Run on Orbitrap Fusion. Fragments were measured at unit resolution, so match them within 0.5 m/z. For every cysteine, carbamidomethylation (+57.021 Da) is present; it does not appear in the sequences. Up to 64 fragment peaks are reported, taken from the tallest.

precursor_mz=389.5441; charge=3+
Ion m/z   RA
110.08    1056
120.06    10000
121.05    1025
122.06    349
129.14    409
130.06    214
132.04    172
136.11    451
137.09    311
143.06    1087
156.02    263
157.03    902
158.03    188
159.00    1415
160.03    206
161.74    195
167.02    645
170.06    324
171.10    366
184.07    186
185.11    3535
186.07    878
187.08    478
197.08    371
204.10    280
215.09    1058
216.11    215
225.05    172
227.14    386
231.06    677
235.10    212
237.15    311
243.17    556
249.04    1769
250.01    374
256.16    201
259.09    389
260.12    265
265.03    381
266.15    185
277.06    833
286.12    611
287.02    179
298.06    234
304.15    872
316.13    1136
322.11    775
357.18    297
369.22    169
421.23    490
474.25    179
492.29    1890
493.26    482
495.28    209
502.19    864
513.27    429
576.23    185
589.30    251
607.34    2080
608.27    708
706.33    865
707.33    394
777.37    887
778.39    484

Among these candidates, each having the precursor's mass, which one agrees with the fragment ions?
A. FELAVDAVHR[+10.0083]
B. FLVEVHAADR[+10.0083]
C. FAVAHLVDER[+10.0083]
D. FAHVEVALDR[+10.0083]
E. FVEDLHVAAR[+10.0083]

A, sequence FELAVDAVHR[+10.0083]. Compare the matched b and y ions: 10 for A, 2 for B, 5 for C, 2 for D and 2 for E.

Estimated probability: 99%
Explained peaks: immonium H 110.08, immonium F 120.06, y1 185.11, a2 249.04, b2-H2O 259.09, b2 277.06, y5²⁺ or y2-H2O 304.15, y2 322.11, y3 421.23, y4 492.29, y4 13C 493.26, y5-H2O 589.30, y5 607.34, y5 13C 608.27, y6 706.33, y6 13C 707.33, y7 777.37, y7 13C 778.39